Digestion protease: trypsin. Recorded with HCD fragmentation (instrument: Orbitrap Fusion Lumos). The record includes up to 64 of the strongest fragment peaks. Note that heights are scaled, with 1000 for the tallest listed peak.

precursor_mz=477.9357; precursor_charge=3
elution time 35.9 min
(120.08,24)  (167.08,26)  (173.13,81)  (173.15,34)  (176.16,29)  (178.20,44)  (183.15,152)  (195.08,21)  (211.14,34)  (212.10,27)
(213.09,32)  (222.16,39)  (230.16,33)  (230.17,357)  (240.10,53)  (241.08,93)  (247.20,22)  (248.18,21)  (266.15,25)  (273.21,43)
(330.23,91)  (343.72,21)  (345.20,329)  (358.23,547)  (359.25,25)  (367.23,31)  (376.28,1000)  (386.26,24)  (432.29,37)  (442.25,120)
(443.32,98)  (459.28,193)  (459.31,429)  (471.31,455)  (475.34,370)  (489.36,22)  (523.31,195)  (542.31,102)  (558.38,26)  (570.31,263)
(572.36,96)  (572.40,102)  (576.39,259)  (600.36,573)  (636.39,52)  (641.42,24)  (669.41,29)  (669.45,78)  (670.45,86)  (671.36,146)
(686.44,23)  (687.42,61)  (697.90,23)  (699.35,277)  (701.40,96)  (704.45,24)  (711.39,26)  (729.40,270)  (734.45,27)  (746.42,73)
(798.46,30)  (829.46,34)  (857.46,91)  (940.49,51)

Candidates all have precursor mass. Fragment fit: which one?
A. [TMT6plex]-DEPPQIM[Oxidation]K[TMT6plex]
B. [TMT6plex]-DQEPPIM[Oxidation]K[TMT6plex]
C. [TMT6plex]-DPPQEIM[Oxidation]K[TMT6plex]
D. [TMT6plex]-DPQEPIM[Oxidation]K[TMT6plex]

D, i.e. [TMT6plex]-DPQEPIM[Oxidation]K[TMT6plex].

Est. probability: 99%
Fragment ions:
  230.17 whole tag
  345.20 b1
  359.25 y1-NH3
  367.23 y4++
  376.28 y1
  442.25 b2
  459.31 y2-CH4SO
  523.31 y2
  542.31 a3
  570.31 b3
  572.40 y3-CH4SO
  636.39 y3
  669.45 y4-CH4SO
  671.36 a4
  699.35 b4
Another precursor seems to contribute: [TMT6plex]-QIEEQTVK[TMT6plex]/3 at m/z 478.29, with b2 471.31, y2 475.34, y3 576.39, b3 600.36, y4 704.45, b4 729.40, b5 857.46